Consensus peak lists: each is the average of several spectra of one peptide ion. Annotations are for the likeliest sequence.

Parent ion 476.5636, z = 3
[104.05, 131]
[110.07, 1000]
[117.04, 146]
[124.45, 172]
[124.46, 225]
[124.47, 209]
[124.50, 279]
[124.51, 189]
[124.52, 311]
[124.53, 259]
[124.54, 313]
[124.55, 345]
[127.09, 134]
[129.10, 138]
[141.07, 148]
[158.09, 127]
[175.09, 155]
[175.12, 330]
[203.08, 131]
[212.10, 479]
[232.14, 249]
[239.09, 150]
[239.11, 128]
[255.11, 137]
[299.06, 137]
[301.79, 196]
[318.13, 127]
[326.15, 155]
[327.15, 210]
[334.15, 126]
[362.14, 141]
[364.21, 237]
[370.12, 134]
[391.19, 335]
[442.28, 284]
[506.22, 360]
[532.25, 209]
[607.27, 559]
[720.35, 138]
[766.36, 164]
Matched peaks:
y1 175.12
y3 391.19
y4 506.22
y5 607.27
y6 720.35
b2 239.11
y1-17 158.09
imm. H 110.07
Proposed peptides:
1. HTKPEDLTDSER	high
PTMs: none | Monoisotopic mass: 1426.6688 Da | Backbone bonds with an ion: 6 of 11 | Protein: S-adenosylmethionine decarboxylase proenzyme (speD, P0A7F6)

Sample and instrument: Organism: Escherichia coli. Fragmentation: HCD.